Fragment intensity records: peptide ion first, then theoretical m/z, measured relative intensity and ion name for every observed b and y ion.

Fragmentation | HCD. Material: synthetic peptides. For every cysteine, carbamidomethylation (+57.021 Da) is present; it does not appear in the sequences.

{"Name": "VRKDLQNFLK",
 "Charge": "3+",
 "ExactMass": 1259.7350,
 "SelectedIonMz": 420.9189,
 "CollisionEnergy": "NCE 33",
 "peaks": [[147.113, 84, "y1"], [250.153, 40, "b4++"], [256.177, 17, "b2"], [260.197, 45, "y2"], [261.158, 4, "y4++"], [306.695, 14, "b5++"], [370.724, 11, "b6++"], [384.272, 11, "b3"], [407.265, 27, "y3"], [499.299, 100, "b4"], [501.280, 30, "b8++"], [521.308, 48, "y4"], [557.822, 4, "b9++"], [581.341, 3, "y9++"], [612.383, 17, "b5"], [649.367, 15, "y5"], [740.441, 26, "b6"], [762.451, 6, "y6"], [854.484, 24, "b7"], [1001.553, 13, "b8"]]}

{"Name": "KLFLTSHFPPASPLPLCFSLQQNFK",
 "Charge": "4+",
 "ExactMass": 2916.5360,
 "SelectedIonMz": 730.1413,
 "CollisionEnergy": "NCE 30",
 "peaks": [[147.113, 28, "y1"], [294.181, 15, "y2"], [408.224, 12, "y3"], [536.283, 29, "y4"], [586.282, 47, "y9++"], [663.864, 51, "b12++"], [691.350, 24, "y11++"], [712.390, 38, "b13++"], [768.932, 100, "b14++"], [777.425, 27, "y6"], [827.477, 21, "b7"], [864.457, 67, "y7"], [874.001, 21, "b16++"], [954.016, 18, "b17++"], [974.546, 40, "b8"], [1011.526, 59, "y8"], [1171.556, 32, "y9"]]}

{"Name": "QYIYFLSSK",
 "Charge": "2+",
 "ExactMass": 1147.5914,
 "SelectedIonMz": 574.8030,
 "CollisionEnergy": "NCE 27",
 "peaks": [[147.113, 5, "y1"], [234.145, 11, "y2"], [292.129, 15, "b2"], [321.177, 25, "y3"], [372.700, 6, "y6++"], [405.213, 6, "b3"], [429.242, 6, "y7++"], [434.261, 27, "y4"], [581.329, 59, "y5"], [744.393, 100, "y6"], [857.477, 56, "y7"], [1020.540, 8, "y8"]]}

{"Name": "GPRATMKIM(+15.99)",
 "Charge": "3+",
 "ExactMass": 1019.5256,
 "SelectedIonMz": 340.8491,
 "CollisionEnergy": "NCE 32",
 "peaks": [[155.081, 11, "b2"], [156.095, 26, "b3++"], [166.053, 92, "y1"], [242.137, 4, "b5++"], [279.137, 98, "y2"], [311.183, 70, "b3"], [382.220, 28, "b4"], [407.232, 100, "y3"], [428.247, 6, "b8++"], [433.733, 20, "y7++"], [482.259, 14, "y8++"], [483.267, 38, "b5"], [538.273, 58, "y4"], [614.308, 7, "b6"], [639.320, 8, "y5"], [742.403, 6, "b7"]]}

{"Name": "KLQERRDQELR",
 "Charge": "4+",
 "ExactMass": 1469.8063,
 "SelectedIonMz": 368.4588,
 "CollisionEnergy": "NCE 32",
 "peaks": [[175.119, 15, "y1"], [288.203, 19, "y2"], [324.849, 13, "y7+++"], [328.198, 1, "b5++"], [367.863, 1, "y8+++"], [408.720, 3, "y6++"], [410.550, 12, "y9+++"], [417.246, 3, "y3"], [448.244, 100, "y10+++"], [486.770, 2, "y7++"], [545.304, 13, "y4"], [551.292, 1, "y8++"], [615.321, 1, "y9++"], [660.331, 3, "y5"]]}

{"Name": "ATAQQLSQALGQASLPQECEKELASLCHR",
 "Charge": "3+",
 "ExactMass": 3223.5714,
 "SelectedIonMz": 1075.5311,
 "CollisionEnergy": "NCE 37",
 "peaks": [[173.092, 35, "b2"], [175.119, 43, "y1"], [244.129, 9, "b3"], [312.178, 16, "y2"], [372.185, 29, "y6++"], [372.188, 29, "b4"], [472.209, 26, "y3"], [493.248, 3, "y8++"], [500.246, 23, "b5"], [585.293, 22, "y4"], [613.330, 16, "b6"], [672.325, 49, "y5"], [700.362, 3, "b7"], [701.832, 5, "y11++"], [743.362, 55, "y6"], [766.353, 9, "y12++"], [828.421, 4, "b8"], [830.383, 6, "y13++"], [856.446, 53, "y7"], [878.909, 100, "y14++"], [899.458, 8, "b9"], [935.451, 15, "y15++"], [978.967, 8, "y16++"], [985.488, 44, "y8"], [1014.485, 15, "y17++"], [1107.026, 10, "y19++"], [1113.583, 28, "y9"], [1163.568, 8, "y20++"], [1199.086, 5, "y21++"], [1242.626, 17, "y10"], [1306.631, 6, "y23++"], [1402.657, 21, "y11"], [1531.699, 12, "y12"], [1659.758, 4, "y13"], [1756.811, 81, "y14"], [1956.927, 4, "y16"]]}

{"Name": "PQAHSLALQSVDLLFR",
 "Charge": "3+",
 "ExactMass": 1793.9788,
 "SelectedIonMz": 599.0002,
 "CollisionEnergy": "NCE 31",
 "peaks": [[175.119, 24, "y1"], [218.139, 6, "y3++"], [226.119, 8, "b2"], [261.127, 7, "b5++"], [297.156, 5, "b3"], [317.669, 25, "b6++"], [322.187, 16, "y2"], [353.188, 72, "b7++"], [409.730, 20, "b8++"], [434.215, 9, "b4"], [435.271, 22, "y3"], [473.759, 35, "b9++"], [489.274, 4, "y8++"], [517.275, 12, "b10++"], [521.247, 12, "b5"], [548.355, 39, "y4"], [624.323, 11, "b12++"], [634.331, 13, "b6"], [663.382, 100, "y5"], [705.368, 66, "b7"], [762.451, 35, "y6"], [785.441, 4, "y14++"], [818.452, 37, "b8"], [849.470, 98, "y15++"], [849.483, 98, "y7"], [946.510, 9, "b9"], [977.541, 34, "y8"], [1090.625, 6, "y9"], [1161.663, 4, "y10"]]}

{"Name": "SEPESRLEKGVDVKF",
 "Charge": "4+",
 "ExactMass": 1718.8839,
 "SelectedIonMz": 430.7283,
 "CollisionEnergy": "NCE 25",
 "peaks": [[166.086, 45, "y1"], [197.128, 1, "y3++"], [217.082, 18, "b2"], [294.181, 3, "y2"], [393.250, 7, "y3"], [426.579, 2, "y11+++"], [461.256, 3, "y8++"], [501.944, 100, "y13+++"], [508.277, 2, "y4"], [518.942, 5, "b14+++"], [557.280, 3, "b10++"], [595.848, 3, "y10++"], [606.815, 2, "b11++"], [639.364, 4, "y11++"], [664.366, 3, "y6"], [703.886, 5, "y12++"]]}

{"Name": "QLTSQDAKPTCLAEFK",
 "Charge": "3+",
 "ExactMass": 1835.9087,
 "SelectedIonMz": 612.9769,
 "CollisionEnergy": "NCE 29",
 "peaks": [[147.113, 16, "y1"], [242.150, 11, "b2"], [294.181, 32, "y2"], [423.224, 3, "y3"], [483.242, 43, "y8++"], [494.261, 12, "y4"], [547.289, 17, "y9++"], [558.288, 8, "b5"], [582.808, 21, "y10++"], [640.321, 37, "y11++"], [673.315, 3, "b6"], [704.350, 26, "y12++"], [747.867, 53, "y13++"], [767.376, 9, "y6"], [798.390, 92, "y14++"], [854.932, 11, "y15++"], [868.423, 9, "y7"], [965.476, 100, "y8"]]}

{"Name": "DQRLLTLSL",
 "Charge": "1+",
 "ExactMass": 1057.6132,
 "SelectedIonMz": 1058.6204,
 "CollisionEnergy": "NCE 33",
 "peaks": [[219.134, 1, "y2"], [244.093, 3, "b2"], [400.194, 8, "b3"], [513.278, 2, "b4"], [546.350, 1, "y5"], [626.362, 2, "b5"], [727.410, 2, "b6"], [815.535, 3, "y7"], [840.494, 3, "b7"], [927.526, 3, "b8"], [943.594, 100, "y8"]]}

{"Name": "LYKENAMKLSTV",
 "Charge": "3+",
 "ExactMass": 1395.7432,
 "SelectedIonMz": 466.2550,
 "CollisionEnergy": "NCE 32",
 "peaks": [[118.086, 100, "y1"], [219.134, 43, "y2"], [277.155, 16, "b2"], [534.292, 14, "b4"], [547.345, 46, "y5"], [560.805, 49, "y10++"], [642.337, 26, "y11++"], [648.335, 12, "b5"], [678.385, 14, "y6"], [719.372, 12, "b6"], [749.423, 12, "y7"], [850.413, 25, "b7"], [863.466, 13, "y8"], [978.508, 14, "b8"], [992.508, 26, "y9"]]}

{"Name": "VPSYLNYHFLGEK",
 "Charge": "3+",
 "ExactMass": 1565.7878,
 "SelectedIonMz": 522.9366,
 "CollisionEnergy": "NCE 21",
 "peaks": [[147.113, 4, "y1"], [197.128, 23, "b2"], [276.155, 1, "y2"], [284.160, 2, "b3"], [333.177, 2, "y3"], [365.698, 3, "y6++"], [446.261, 2, "y4"], [447.224, 2, "b4"], [447.229, 2, "y7++"], [487.740, 6, "b8++"], [504.251, 4, "y8++"], [560.308, 1, "b5"], [560.793, 11, "y9++"], [593.329, 6, "y5"], [617.816, 1, "b10++"], [642.325, 11, "y10++"], [646.327, 1, "b11++"], [674.351, 1, "b6"], [685.841, 85, "y11++"], [710.848, 4, "b12++"], [730.388, 3, "y6"], [734.367, 100, "y12++"], [837.414, 1, "b7"], [893.452, 1, "y7"], [1007.495, 2, "y8"], [1120.579, 1, "y9"], [1283.642, 1, "y10"]]}